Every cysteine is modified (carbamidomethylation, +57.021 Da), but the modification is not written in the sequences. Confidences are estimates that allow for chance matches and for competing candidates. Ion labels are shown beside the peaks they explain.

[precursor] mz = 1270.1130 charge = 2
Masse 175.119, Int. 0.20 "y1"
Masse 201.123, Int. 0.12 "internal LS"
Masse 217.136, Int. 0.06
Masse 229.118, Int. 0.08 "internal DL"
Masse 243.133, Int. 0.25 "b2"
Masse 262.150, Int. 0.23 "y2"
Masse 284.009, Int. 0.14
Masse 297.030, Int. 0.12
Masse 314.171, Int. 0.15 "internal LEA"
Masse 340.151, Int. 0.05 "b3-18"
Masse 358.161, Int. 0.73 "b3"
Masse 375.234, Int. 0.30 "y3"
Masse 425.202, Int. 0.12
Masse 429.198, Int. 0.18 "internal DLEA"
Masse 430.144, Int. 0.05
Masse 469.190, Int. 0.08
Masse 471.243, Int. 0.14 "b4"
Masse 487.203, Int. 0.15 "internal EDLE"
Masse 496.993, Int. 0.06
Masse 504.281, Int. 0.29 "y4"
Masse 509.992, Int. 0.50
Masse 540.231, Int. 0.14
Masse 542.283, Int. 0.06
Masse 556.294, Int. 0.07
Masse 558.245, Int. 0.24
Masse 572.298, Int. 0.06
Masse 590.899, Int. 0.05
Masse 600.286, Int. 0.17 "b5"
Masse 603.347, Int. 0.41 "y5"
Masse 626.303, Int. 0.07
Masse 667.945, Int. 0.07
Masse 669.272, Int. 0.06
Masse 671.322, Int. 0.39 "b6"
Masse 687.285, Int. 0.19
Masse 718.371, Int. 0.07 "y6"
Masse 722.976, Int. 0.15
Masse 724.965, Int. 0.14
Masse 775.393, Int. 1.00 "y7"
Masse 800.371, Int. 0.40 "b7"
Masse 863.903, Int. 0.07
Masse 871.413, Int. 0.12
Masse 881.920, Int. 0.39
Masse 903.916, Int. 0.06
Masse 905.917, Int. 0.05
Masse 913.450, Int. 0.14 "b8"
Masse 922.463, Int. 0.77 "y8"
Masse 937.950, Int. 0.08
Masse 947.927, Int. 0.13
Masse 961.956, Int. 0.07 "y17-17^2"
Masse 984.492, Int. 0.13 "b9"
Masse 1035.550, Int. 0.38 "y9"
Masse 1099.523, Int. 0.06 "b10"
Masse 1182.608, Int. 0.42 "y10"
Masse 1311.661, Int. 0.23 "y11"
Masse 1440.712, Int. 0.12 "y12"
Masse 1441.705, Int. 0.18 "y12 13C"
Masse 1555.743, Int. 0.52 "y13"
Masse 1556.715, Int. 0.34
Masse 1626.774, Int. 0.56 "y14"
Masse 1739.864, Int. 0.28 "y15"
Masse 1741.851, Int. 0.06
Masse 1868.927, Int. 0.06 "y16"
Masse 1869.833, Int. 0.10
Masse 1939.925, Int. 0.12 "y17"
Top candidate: LEDLEAELADEEFLFGDVELSR, probability 99%
PTMs: none
Formula: C112H171N25O42
Calculated monoisotopic mass: 2538.2013 Da
Precursor error: +4.0 ppm
Species: Homo sapiens

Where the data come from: The sample was taken from Homo sapiens. Enzyme used for proteolysis: trypsin. The fragmentation method was HCD.